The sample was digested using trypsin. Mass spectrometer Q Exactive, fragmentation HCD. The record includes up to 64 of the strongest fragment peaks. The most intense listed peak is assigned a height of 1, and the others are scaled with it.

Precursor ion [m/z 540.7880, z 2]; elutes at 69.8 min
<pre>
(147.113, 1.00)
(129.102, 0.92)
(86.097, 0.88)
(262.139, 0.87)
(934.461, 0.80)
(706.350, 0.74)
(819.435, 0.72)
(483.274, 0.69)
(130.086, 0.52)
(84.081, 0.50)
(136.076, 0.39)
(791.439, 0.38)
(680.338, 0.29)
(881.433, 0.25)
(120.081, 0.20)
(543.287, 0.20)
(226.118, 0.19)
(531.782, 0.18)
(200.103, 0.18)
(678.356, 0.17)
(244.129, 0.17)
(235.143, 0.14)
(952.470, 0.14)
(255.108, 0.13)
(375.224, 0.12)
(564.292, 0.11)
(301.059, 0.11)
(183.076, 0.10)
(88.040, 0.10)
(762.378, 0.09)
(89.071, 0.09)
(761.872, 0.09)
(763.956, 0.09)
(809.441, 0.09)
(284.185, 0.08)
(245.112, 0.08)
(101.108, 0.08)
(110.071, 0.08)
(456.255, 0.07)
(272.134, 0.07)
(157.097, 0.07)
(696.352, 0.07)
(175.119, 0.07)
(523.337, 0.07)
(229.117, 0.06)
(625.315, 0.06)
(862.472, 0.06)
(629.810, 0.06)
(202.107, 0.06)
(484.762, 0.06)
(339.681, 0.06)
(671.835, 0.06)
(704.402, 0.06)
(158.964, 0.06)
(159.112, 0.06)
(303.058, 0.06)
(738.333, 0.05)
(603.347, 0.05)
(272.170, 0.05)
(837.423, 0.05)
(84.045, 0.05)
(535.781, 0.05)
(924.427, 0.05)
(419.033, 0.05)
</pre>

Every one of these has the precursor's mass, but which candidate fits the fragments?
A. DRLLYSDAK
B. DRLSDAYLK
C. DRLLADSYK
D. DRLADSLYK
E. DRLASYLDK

DRLASYLDK (E). Count of matched b and y ions: 6 for A, 6 for B, 6 for C, 8 for D and 13 for E.

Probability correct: 99%
Labelled peaks:
- y1, 147.113
- y1-H2O, 129.102
- Imm-L/I, 86.097
- y2, 262.139
- b8, 934.461
- b6, 706.350
- b7, 819.435
- y8²⁺, 483.274
- y1-NH3, 130.086
- Imm-K-NH3, 84.081
- Imm-Y, 136.076
- a7, 791.439
- b5, 543.287
- p-H2O²⁺, 531.782
- a6, 678.356
- y2-H2O, 244.129
- b2-NH3, 255.108
- y3, 375.224
- a1, 88.040
- y7, 809.441
- y2-NH3, 245.112
- Imm-K, 101.108
- b4, 456.255
- b2, 272.134
- y6, 696.352
- int. LD, 229.117
- y5, 625.315